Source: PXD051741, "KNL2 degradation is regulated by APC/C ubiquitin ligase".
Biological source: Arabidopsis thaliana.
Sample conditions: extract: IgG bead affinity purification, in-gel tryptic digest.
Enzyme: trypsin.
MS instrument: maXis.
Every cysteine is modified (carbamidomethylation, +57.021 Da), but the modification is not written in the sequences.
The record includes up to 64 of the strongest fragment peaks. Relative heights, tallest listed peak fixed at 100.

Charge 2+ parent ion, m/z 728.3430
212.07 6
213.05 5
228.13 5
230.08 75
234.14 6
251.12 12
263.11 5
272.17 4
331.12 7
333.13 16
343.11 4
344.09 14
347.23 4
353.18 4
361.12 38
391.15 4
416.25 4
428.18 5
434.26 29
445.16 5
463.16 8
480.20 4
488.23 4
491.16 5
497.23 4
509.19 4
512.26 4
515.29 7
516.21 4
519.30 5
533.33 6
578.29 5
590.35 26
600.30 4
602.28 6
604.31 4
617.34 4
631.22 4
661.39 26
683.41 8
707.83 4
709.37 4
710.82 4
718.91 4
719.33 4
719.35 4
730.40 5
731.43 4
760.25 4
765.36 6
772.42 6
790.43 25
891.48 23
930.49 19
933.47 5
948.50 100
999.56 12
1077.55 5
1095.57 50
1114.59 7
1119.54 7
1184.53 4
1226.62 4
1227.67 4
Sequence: DNMFGTEAGVSLSK - confident
Calculated mass: 1454.6711 Da
Error: +0.2 ppm
Explained intensity: 71%
Backbone bonds with an ion: 11 of 13
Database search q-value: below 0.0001
Peak annotations: y10 = 948.50 | b2 = 230.08 | y11 = 1095.57 | b3 = 361.12 | y4 = 434.26 | y6 = 590.35 | y7 = 661.39 | y8 = 790.43 | y9 = 891.48 | y10-H2O = 930.49 | a3 = 333.13 | b3-NH3 = 344.09 | b2-H2O = 212.07 | y5 = 533.33 | y8-H2O = 772.42 | y2 = 234.14 | y11-H2O = 1077.55 | AGV internal = 228.13 | b2-NH3 = 213.05 | b4-NH3 = 491.16 | y4-H2O = 416.25 | y3 = 347.23 | b3-H2O = 343.11 | y12 = 1226.62